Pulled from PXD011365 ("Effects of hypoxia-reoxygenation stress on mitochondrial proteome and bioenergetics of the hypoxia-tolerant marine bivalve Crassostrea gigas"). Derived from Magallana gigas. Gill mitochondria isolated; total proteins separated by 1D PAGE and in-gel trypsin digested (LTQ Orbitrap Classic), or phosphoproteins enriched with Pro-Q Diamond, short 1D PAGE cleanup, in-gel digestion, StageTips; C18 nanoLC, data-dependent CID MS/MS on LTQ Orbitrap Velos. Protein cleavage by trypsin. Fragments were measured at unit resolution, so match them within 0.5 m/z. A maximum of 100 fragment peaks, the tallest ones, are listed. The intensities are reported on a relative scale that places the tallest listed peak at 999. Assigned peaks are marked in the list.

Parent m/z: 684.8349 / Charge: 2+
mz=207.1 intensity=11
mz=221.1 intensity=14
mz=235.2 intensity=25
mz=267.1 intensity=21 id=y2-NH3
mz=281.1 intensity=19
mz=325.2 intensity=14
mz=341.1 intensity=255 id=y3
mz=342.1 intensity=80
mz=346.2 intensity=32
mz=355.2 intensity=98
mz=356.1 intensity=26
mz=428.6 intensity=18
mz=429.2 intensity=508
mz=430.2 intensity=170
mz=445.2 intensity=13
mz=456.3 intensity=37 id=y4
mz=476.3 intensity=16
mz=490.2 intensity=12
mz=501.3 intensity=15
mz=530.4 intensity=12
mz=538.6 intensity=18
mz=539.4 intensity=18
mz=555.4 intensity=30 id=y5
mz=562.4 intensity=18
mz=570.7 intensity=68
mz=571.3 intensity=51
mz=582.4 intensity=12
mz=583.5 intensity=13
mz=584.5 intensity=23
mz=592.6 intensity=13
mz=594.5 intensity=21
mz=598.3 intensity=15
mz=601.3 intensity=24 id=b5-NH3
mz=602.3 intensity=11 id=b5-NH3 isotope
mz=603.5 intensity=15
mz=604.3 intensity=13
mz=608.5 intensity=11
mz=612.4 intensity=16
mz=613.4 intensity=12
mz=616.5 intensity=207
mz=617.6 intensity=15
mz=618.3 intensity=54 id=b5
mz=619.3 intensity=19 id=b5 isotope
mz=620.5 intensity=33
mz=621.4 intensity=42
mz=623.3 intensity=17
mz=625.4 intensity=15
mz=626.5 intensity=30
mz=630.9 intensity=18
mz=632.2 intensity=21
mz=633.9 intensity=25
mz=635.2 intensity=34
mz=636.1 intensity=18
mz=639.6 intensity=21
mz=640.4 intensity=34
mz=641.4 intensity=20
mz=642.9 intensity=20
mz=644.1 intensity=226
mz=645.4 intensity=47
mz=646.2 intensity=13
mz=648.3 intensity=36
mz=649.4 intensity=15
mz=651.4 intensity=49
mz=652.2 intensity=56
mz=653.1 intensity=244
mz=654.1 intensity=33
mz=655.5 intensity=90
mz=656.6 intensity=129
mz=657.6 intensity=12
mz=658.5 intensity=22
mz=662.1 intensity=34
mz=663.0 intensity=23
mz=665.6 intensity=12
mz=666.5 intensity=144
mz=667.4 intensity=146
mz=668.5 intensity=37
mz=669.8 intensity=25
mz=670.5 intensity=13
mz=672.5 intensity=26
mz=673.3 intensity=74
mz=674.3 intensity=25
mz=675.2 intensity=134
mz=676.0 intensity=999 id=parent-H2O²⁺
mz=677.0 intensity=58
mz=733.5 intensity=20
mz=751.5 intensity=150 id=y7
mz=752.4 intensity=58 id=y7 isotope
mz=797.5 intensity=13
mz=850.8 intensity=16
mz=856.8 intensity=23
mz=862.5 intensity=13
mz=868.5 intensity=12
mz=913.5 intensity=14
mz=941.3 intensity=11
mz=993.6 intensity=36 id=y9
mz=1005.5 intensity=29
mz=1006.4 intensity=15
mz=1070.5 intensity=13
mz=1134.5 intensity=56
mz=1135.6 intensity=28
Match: VEM[Oxidation]NQPVVDGHK
Certainty: confident
Elemental formula: C57H93N17O20S; Precursor neutral mass: 1367.655 Da